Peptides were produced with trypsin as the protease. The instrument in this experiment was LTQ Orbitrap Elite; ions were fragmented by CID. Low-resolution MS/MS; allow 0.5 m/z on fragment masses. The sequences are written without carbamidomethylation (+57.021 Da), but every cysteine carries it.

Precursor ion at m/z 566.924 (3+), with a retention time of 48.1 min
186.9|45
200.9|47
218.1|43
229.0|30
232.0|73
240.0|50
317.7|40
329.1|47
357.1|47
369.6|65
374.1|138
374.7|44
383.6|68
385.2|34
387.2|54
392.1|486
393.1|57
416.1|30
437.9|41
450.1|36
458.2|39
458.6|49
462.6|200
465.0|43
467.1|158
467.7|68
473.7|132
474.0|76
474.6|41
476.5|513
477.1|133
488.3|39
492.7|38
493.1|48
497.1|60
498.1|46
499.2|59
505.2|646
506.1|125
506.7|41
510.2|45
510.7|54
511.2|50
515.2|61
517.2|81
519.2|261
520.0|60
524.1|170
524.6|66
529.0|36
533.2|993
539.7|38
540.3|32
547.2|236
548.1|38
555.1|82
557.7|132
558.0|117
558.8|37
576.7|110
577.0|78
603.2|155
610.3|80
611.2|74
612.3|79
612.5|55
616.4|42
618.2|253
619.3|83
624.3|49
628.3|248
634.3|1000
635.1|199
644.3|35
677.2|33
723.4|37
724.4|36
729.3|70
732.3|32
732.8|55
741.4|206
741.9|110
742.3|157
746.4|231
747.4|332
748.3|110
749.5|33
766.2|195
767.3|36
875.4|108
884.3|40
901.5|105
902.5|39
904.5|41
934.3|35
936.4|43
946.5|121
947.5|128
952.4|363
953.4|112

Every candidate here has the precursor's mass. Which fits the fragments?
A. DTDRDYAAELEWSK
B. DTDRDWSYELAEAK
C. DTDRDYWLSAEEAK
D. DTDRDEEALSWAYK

Candidate C. Tally of matched b and y ions: 8 for A, 7 for B, 19 for C and 6 for D.

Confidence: almost certain
Fragment annotation: y6 (634.3), b8^2 (533.2), b7^2 (476.5), b7 (952.4), y7 (747.4), y5 (547.2), b12^2 (741.4), y6 13C (635.1), b6 (766.2), y8^2 (467.1), b5 (603.2), y7^2 (374.1), b7 13C (953.4), b9^2 (576.7), b10^2 (612.3), y2 (218.1), y5 13C (548.1), b6 13C (767.3)